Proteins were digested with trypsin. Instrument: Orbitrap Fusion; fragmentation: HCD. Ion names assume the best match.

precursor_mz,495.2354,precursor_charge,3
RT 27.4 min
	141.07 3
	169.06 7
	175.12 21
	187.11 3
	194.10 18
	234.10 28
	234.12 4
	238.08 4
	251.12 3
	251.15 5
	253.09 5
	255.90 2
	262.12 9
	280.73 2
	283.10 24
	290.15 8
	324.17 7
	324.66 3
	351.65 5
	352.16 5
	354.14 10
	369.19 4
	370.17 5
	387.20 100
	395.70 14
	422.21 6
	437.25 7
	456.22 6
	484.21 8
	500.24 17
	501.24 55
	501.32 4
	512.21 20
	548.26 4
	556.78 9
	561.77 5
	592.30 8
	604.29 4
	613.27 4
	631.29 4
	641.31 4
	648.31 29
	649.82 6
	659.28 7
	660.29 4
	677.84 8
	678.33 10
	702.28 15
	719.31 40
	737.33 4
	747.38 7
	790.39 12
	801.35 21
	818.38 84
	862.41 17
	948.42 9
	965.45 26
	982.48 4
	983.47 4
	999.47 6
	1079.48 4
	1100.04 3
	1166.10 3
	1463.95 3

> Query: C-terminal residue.
Arginine, written R.

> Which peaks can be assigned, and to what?
175.12 y1 +R; 290.15 y2 +D; 387.20 y3 +P; 194.10 y3++; 501.24 y4 +N; 251.12 y4++; 648.31 y5 +F; 324.66 y5++; 747.38 y6 +V; 862.41 y7 +D; 999.47 y8 +H; 500.24 y8++; 556.78 y9++ +L; 592.30 y10++ +A; 677.84 y12++ +GN; 737.33 b7; 983.47 b9 +VF; 369.19 y3-H2O; 370.17 y3-NH3; 484.21 y4-NH3; 631.29 y5-NH3; 548.26 y9-NH3++; 169.06 b2-H2O; 283.10 b3-H2O; 354.14 b4-H2O; 604.29 b6-H2O; 719.31 b7-H2O; 818.38 b8-H2O; 965.45 b9-H2O; 1079.48 b10-H2O; 234.12 internal FN-CO; 251.15 internal LH; 253.09 internal HD; 262.12 internal FN; 678.33 y12++ M+1

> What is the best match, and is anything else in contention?
EGNALHDVFNPDR
ID confidence: firm, 99%

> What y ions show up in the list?
y1, y2, y3, y4, y5, y6, y7, y8, y9, y10 and y12.

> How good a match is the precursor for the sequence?
Compared with the calculated m/z (495.2357), the error amounts to -0.5 ppm.